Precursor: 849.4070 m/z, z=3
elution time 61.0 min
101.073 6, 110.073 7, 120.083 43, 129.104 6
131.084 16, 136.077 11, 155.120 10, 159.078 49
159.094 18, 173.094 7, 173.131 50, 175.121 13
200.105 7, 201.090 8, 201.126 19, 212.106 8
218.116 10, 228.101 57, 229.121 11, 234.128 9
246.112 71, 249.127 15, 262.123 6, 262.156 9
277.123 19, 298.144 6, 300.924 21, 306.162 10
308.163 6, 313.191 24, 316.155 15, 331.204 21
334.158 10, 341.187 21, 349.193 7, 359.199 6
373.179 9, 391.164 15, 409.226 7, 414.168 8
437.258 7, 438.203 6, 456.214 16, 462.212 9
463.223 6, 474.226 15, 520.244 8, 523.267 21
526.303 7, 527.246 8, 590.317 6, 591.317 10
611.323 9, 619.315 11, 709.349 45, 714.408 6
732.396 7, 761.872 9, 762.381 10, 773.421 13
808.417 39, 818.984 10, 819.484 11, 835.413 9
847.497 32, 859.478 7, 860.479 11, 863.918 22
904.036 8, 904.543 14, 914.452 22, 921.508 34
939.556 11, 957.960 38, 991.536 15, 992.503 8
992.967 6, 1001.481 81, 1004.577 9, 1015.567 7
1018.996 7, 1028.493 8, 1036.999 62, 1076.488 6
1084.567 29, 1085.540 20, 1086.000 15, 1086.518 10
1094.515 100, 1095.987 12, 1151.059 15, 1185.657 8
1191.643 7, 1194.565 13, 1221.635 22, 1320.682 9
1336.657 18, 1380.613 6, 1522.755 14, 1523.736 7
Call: TGSIDASSTGFWDHYIVWNFSR
Match confidence: near certain
Runners-up: nothing close
Chemical formula: C117H160N30O35
Precursor error: +12.9 ppm
Explained intensity: 70%
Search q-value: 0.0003
Stretches of unproven order: T1-G2
Ions assigned:
- y18(2+), 1094.515
- y16(2+), 1001.481
- b3, 246.112
- y17(2+), 1036.999
- b3-H2O, 228.101
- internal-SI-CO, 173.131
- b2, 159.078
- y5, 709.349
- imm(F), 120.083
- y6, 808.417
- y15(2+), 957.960
- y7, 921.508
- y8, 1084.567
- y9, 1221.635
- y14(2+), 914.452
- y13(2+), 863.918
- b4-H2O, 341.187
- y4, 523.267
- a4, 331.204
- internal-SI, 201.126
- imm(W), 159.094
- y10, 1336.657
- b5-H2O, 456.214
- a2, 131.084
- y19(2+), 1151.059
- y18-NH3(2+), 1086.000
- internal-SID, 316.155
- b5, 474.226
- y11, 1522.755
- y20(2+), 1194.565
- y1, 175.121
- imm(Y), 136.077
- internal-ID, 229.121
- internal-FW-CO, 306.162
- internal-FW, 334.158
- a3, 218.116
- y11(2+) isotope, 762.381
- y12(2+), 835.413
- y11(2+), 761.872
- y9(2+), 611.323
- internal-GSID, 373.179
- internal-NF-CO, 234.128
- y2, 262.156
- b6-H2O, 527.246
- y17-NH3(2+), 1028.493
- y3, 409.226
- imm(H), 110.073
- internal-NF, 262.123
- internal-SID-H2O, 298.144
- b4, 359.199
- y16-NH3(2+), 992.967

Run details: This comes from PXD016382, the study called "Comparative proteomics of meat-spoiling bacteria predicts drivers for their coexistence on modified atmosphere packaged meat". Recorded for this sample: material: bacterial cells; medium: meat simulation medium; time: exponential growth phase. The proteins had been digested by trypsin. Note that the data were acquired on Q Exactive HF-X with HCD fragmentation.